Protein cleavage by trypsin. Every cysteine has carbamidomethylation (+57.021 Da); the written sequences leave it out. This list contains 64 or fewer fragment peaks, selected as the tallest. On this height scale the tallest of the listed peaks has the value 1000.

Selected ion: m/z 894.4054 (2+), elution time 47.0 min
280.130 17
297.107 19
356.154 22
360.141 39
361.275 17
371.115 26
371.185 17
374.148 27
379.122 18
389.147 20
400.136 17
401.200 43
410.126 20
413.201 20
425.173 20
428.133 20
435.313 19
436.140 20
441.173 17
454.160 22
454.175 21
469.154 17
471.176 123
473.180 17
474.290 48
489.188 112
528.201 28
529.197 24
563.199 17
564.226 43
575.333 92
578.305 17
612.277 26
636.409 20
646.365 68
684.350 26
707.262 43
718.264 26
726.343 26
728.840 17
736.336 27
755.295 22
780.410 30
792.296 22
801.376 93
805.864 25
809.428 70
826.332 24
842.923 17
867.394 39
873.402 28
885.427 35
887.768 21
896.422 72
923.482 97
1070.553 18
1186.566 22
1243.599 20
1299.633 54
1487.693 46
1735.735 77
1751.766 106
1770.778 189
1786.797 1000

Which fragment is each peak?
[(474.290, "y4"), (575.333, "y5"), (646.365, "y6"), (809.428, "y7"), (923.482, "y8"), (1070.553, "y9"), (1299.633, "y12"), (1487.693, "y14"), (801.376, "y15^2"), (489.188, "b5"), (718.264, "b8"), (371.115, "b4-NH3"), (471.176, "b5-H2O"), (528.201, "b6-H2O"), (529.197, "b6-NH3"), (401.200, "int(ATDL)")]

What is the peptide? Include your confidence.
GENSTGGDFNYATDLVK
Est. probability: 99%

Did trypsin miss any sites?
Zero missed sites.

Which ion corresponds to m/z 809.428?
That peak, m/z 809.428, is y7: the last 7 residues (YATDLVK), charge 1+.

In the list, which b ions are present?
b5 and b8.